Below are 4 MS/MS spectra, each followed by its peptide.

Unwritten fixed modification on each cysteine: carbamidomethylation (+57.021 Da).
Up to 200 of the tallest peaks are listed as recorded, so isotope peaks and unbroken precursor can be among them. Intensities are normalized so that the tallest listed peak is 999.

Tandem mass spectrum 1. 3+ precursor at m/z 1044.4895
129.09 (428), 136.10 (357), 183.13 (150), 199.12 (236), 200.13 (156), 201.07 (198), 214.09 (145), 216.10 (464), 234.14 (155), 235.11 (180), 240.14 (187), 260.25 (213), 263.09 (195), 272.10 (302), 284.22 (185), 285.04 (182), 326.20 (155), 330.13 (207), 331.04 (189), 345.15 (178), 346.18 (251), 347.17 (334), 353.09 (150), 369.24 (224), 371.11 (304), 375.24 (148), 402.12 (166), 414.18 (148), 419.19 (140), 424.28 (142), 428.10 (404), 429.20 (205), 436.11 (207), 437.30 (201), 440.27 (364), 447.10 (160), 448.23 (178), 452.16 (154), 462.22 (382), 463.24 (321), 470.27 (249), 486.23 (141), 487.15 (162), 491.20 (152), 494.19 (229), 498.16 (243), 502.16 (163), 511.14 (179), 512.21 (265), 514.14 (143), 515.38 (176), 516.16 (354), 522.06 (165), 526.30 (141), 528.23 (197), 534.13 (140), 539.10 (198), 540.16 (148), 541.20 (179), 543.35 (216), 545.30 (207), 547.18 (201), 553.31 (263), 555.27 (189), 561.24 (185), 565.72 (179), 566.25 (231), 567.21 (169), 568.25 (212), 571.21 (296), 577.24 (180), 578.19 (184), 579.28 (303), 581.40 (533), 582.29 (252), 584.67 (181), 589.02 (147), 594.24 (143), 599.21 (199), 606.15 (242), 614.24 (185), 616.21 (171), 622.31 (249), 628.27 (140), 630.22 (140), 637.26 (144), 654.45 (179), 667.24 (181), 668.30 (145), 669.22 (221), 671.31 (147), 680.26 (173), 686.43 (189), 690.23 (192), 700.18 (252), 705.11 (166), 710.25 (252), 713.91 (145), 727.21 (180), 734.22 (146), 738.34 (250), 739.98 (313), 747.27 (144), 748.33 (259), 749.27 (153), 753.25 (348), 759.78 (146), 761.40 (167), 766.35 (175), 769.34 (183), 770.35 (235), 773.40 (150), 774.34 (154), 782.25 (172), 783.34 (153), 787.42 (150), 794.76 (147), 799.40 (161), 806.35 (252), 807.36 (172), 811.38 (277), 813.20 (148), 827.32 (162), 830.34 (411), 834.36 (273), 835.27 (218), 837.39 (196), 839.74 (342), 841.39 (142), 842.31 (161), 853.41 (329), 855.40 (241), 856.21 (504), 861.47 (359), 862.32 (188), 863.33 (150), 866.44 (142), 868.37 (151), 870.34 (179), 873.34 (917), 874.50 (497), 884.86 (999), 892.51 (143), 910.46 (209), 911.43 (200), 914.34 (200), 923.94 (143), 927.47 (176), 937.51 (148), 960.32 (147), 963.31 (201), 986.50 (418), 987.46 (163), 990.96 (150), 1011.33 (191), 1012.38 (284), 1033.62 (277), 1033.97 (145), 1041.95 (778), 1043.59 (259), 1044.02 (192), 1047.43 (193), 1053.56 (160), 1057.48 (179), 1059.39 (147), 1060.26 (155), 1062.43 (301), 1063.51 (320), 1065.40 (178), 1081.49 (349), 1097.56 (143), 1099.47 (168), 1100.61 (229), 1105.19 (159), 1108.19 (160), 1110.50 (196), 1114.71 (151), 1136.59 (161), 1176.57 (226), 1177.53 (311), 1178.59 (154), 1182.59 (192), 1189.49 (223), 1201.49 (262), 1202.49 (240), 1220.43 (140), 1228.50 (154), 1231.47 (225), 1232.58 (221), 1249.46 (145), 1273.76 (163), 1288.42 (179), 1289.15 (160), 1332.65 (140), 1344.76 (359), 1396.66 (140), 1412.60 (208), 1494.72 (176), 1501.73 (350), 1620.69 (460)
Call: NVGGTDM[Oxidation]TVSSPSYVFGSQSQIYESFLSK (90%)
Calculated monoisotopic mass: 3130.4441 Da
Explained intensity: 17%
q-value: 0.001
Source protein: ATP phosphoribosyltransferase (hisG, Q118Q1)
Identified fragments: 129.09 y1-H2O, 136.10 imm(Y), 214.09 b2, 234.14 y2, 330.13 y3-NH3, 347.17 y3, 494.19 y4, 581.40 y5, 582.29 y5 13C, 710.25 y6, 830.34 b16 2+, 855.40 y7-H2O, 873.34 y7, 874.50 y7 13C, 960.32 b10-H2O, 986.50 y8, 987.46 y8 13C, 1033.97 y18 2+, 1047.43 b11-H2O, 1065.40 b11, 1201.49 y10, 1202.49 y10 13C, 1231.47 b13-H2O, 1249.46 b13, 1412.60 b14, 1620.69 y14

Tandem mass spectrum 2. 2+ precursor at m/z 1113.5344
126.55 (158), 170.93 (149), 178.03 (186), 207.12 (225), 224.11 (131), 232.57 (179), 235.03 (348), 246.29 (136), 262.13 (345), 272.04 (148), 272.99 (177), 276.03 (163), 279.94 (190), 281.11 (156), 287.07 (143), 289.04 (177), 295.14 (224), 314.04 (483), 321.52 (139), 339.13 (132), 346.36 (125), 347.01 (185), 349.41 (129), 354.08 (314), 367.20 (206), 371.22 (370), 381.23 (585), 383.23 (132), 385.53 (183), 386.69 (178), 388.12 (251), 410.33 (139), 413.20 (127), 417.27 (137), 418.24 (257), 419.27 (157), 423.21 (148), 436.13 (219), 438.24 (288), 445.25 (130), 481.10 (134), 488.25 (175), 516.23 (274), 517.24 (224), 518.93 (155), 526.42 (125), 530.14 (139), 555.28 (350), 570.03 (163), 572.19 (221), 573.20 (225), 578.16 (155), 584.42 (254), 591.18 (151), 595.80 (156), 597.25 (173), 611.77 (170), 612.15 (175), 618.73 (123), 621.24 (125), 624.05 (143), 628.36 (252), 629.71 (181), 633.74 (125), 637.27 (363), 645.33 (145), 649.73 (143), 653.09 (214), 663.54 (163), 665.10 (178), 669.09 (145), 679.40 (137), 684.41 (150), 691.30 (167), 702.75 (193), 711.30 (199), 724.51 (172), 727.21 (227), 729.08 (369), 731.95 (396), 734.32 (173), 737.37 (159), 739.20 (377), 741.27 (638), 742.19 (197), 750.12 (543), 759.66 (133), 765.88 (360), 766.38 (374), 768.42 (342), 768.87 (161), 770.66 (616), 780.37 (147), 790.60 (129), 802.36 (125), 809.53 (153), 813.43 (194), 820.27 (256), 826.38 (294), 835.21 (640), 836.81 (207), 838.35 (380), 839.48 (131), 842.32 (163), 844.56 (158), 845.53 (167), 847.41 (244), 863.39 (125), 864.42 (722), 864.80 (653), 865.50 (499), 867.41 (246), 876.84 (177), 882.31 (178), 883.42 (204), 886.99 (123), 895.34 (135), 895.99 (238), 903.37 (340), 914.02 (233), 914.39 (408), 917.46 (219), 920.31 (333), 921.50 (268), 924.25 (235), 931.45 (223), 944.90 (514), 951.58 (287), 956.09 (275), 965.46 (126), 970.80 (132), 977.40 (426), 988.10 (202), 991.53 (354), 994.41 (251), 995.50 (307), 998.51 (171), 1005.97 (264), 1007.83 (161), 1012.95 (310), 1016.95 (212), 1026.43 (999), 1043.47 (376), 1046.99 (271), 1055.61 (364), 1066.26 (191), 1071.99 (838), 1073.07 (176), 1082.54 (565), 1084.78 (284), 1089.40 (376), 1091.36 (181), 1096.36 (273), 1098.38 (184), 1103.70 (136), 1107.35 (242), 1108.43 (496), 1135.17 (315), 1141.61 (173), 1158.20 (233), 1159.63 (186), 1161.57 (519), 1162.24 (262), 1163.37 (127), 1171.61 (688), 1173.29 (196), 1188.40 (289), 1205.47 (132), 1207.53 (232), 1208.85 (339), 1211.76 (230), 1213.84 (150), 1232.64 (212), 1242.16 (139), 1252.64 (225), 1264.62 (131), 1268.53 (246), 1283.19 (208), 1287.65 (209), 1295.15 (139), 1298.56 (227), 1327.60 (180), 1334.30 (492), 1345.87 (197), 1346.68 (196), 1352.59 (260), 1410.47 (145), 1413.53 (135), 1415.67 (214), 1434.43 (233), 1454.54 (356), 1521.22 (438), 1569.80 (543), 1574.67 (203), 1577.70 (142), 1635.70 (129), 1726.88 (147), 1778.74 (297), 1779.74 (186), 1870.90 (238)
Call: YASNPTDELKIEVEQQM[Oxidation]SK (99%)
Calculated monoisotopic mass: 2225.0522 Da
Explained intensity: 8%
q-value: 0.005
Source protein: Small ribosomal subunit protein bS20 (rpsT, Q110G9)
Identified fragments: 207.12 a2, 235.03 b2, 381.23 y3, 418.24 b4-H2O, 436.13 b4, 516.23 b5-NH3, 637.27 y5, 766.38 y6, 847.41 y7-H2O or y14 2+, 991.53 b9, 994.41 y8, 1107.35 y9, 1232.64 b11

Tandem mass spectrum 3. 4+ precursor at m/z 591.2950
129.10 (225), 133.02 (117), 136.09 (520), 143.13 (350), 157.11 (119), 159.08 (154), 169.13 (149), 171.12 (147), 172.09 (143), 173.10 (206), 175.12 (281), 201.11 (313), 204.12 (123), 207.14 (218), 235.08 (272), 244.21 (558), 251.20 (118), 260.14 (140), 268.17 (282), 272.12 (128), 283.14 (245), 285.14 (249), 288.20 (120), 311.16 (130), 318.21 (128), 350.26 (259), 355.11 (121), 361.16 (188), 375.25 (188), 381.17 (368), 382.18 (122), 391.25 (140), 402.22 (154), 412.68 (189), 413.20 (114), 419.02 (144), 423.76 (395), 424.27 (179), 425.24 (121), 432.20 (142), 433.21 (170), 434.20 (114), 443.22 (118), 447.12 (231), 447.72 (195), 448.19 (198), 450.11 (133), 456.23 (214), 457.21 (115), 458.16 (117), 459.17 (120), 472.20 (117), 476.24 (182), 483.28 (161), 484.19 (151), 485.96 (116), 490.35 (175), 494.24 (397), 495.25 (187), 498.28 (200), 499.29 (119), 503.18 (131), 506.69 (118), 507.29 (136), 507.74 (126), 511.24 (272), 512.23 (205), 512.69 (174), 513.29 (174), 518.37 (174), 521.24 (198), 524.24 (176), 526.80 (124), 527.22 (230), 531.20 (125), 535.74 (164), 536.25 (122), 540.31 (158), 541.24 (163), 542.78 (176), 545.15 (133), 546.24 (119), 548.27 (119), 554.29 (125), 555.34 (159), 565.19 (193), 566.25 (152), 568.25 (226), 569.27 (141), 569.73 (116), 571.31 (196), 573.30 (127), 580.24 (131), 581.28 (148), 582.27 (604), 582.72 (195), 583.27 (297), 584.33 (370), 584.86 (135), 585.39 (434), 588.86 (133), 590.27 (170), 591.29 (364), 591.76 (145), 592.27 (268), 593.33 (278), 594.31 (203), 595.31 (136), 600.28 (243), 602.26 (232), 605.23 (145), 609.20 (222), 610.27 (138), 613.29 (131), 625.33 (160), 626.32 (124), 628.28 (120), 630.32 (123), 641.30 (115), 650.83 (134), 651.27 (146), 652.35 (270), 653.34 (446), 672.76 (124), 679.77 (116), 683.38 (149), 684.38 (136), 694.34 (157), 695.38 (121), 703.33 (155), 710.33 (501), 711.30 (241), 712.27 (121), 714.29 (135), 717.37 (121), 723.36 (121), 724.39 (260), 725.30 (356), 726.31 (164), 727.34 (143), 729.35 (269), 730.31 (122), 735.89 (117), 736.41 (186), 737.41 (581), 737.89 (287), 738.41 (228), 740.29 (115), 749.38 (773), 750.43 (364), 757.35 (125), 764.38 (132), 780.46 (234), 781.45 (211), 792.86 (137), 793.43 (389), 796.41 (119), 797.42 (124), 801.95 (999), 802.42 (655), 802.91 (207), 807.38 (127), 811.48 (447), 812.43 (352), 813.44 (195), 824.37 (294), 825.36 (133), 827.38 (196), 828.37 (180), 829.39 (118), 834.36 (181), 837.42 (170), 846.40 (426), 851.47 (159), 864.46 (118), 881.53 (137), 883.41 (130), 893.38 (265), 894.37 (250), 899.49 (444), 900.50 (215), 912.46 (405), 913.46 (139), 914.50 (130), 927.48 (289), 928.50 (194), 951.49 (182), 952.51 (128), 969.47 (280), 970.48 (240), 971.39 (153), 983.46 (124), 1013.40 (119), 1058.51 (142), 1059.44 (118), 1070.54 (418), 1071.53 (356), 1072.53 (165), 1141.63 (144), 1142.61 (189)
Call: QRPEAAGNSFYATGTSMVLHPK (95%)
Calculated monoisotopic mass: 2361.1536 Da
Explained intensity: 20%
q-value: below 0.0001
Source protein: Oxygen-dependent coproporphyrinogen-III oxidase (hemF, Q116P7)
Identified fragments: 136.09 imm(Y), 143.13 b2 2+, 244.21 y2, 285.14 b2, 381.17 y3, 494.24 y4, 511.24 b4, 571.31 y11 2+, 582.27 b5, 593.33 y5, 653.34 b6, 710.33 b7, 711.30 b7 13C, 724.39 y6, 811.48 y7, 824.37 b8, 825.36 b8 13C, 893.38 b9-H2O, 912.46 y8, 913.46 y8 13C, 969.47 y9, 1058.51 b10, 1059.44 b10 13C, 1070.54 y10, 1071.53 y10 13C, 1141.63 y11

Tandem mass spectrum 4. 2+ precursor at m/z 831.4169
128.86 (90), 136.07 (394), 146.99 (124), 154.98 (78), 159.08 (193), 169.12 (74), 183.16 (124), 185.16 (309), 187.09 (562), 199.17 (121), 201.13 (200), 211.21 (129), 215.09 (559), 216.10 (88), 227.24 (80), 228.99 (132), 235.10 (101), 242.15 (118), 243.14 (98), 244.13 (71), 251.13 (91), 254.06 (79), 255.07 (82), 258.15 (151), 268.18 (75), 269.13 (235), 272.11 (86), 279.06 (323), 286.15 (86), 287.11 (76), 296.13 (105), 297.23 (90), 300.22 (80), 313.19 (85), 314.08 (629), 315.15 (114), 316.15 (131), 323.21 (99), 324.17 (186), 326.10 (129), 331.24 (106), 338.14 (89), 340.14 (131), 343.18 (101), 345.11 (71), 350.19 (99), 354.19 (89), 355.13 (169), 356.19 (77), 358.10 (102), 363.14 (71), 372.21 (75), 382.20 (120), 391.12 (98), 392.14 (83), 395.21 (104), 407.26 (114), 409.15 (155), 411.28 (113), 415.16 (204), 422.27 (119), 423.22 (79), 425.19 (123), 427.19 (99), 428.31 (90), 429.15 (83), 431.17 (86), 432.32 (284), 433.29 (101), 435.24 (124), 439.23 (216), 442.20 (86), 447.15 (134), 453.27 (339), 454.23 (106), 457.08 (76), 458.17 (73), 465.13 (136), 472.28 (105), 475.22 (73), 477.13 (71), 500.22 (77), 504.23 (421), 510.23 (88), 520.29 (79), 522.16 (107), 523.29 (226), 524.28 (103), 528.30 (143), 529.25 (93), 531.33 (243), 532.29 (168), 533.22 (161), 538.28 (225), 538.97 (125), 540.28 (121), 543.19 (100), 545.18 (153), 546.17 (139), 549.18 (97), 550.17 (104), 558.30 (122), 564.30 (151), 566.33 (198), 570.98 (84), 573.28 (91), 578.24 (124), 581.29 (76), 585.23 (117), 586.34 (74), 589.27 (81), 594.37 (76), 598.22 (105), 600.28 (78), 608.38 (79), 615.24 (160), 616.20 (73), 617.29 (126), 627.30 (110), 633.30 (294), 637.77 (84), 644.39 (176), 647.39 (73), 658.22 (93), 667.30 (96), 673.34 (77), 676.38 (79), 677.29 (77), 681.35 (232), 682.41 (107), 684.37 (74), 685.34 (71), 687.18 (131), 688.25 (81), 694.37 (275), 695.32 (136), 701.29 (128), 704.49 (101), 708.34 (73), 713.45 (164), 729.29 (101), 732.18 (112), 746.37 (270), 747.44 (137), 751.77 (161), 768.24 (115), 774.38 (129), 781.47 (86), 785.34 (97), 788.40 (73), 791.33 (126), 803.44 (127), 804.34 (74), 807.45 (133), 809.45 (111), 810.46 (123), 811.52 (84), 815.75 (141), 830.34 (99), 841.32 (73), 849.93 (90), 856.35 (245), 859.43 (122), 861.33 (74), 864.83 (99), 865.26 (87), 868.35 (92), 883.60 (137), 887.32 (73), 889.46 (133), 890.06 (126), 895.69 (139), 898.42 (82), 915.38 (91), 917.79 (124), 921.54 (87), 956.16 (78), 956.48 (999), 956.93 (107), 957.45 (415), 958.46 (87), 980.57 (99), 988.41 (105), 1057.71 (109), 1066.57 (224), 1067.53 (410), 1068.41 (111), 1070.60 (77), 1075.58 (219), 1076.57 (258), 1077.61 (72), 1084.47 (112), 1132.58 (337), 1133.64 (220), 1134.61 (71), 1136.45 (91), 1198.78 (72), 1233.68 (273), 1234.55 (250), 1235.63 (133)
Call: GEYDLQPIIELDEK (99%)
Calculated monoisotopic mass: 1660.8196 Da
Explained intensity: 19%
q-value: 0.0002
Source protein: Serine--tRNA ligase (serS, Q10YR2)
Identified fragments: 136.07 imm(Y), 146.99 y1, 159.08 a2, 169.12 b2-H2O, 187.09 b2, 258.15 y2-H2O, 350.19 b3, 391.12 y3, 447.15 b4-H2O, 465.13 b4, 504.23 y4, 578.24 b5, 615.24 y5-H2O, 633.30 y5, 746.37 y6, 747.44 y6 13C, 785.34 b7-H2O, 859.43 y7, 898.42 b8-H2O, 956.48 y8, 1067.53 y9-NH3, 1068.41 y9-NH3 13C, 1084.47 y9

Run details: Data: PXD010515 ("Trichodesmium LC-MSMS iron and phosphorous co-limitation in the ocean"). Sample source (organism): Trichodesmium erythraeum IMS101. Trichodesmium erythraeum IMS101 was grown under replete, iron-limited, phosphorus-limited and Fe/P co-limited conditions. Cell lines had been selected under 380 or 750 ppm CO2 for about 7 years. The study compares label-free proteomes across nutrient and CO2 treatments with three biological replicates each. Proteins extracted, embedded in polyacrylamide tube gel, reduced, alkylated, trypsin digested, peptides extracted; label-free LC-MS/MS on Orbitrap Fusion. Experimental condition: strain: IMS101. The proteins were cleaved with trypsin. Instrument used: Orbitrap Fusion. Fragment tolerance: 0.5 m/z.